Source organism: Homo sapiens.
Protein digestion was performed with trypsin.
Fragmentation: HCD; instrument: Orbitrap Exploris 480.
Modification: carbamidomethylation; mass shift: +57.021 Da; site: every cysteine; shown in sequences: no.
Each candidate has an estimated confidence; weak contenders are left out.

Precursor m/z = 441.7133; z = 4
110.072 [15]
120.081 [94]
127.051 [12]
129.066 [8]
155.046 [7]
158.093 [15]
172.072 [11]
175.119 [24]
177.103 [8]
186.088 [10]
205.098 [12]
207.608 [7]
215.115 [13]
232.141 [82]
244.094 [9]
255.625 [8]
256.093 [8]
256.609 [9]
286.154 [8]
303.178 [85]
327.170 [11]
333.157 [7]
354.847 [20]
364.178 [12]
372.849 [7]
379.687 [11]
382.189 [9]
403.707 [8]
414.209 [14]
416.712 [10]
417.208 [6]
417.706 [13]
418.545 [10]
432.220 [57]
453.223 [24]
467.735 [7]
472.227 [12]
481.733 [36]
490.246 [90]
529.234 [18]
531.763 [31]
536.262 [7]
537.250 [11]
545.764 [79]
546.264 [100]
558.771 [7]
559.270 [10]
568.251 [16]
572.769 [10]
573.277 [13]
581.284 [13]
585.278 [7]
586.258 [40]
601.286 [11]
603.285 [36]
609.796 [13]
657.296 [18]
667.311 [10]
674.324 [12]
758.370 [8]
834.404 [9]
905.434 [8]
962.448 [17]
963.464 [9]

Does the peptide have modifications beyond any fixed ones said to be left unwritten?
No, there is none to report.

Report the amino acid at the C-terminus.
That is arginine (R).

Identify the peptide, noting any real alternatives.
FGQGVHHAAGQAGNEAGR (confidence 99%)

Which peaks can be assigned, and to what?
{"immonium H": 110.072, "immonium F": 120.081, "internal-AG": 129.066, "y1-17": 158.093, "internal-GN": 172.072, "y1": 175.119, "a2": 177.103, "internal-GQ": 186.088, "b2": 205.098, "y4-18(2+)": 207.608, "y2-17": 215.115, "y2": 232.141, "internal-NE": 244.094, "y3-17": 286.154, "y3": 303.178, "b3": 333.157, "b11(3+)": 364.178, "b7(2+)": 382.189, "y4-18": 414.209, "b8(2+)": 417.706, "y4": 432.220, "b9(2+)": 453.223, "b10(2+)": 481.733, "y5-17": 529.234, "b11-17(2+)": 537.250, "b11(2+)": 545.764, "y5": 546.264, "b12-17(2+)": 572.769, "b12(2+)": 581.284, "y6-18": 585.278, "y6-17": 586.258, "b13-17(2+)": 601.286, "y6": 603.285, "b13(2+)": 609.796, "y7-17": 657.296, "y7": 674.324, "b8": 834.404, "b9": 905.434}

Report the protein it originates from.
Suprabasin (SBSN, Q6UWP8), residues 170 to 187.

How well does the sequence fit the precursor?
The computed m/z is 441.7135; the error is therefore -0.4 ppm.